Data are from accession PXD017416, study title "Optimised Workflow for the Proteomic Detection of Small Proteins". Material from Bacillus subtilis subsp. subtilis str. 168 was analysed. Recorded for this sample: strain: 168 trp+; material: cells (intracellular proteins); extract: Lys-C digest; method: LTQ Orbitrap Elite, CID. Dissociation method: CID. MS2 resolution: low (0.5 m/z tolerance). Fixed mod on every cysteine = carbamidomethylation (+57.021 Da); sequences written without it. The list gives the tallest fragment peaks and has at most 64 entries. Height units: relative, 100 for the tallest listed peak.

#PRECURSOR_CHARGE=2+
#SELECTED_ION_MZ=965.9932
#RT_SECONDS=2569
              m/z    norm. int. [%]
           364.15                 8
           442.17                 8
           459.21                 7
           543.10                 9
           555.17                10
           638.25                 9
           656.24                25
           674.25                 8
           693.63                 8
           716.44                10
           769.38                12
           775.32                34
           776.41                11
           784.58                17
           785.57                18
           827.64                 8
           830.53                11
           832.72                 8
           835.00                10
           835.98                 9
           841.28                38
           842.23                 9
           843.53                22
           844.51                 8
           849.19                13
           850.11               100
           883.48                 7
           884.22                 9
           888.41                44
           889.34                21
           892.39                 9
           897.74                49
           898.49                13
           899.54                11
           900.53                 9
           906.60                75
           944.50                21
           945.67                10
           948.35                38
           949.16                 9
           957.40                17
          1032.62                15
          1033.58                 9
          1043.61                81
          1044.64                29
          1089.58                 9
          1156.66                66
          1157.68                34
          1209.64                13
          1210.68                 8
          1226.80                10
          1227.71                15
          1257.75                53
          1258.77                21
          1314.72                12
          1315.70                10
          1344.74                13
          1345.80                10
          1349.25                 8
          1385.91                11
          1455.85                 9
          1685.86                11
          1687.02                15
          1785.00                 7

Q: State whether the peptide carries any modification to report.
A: None to report.

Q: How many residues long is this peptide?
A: 18 residues in total.

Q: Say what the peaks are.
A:
364.15 b3
442.17 y4-NH3
693.63 b13(2+)
784.58 y15(2+)
843.53 b16(2+)
849.19 y16(2+)
1032.62 b9
1033.58 b9+i
1089.58 b10
1209.64 y12-NH3
1210.68 y12-NH3+i
1226.80 y12
1314.72 b12
1315.70 b12+i
1385.91 b13
1685.86 b16
1785.00 b17

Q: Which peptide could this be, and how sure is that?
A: SFEIVEGNRGPQASNVVK, 0.90

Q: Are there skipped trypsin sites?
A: missed=1; after R9.

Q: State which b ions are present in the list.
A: b3, b9, b10, b12, b13, b16 and b17.

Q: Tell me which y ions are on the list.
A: y12, y15 and y16.

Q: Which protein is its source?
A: Cold shock protein CspD (cspD, P51777), residues 48 to 65.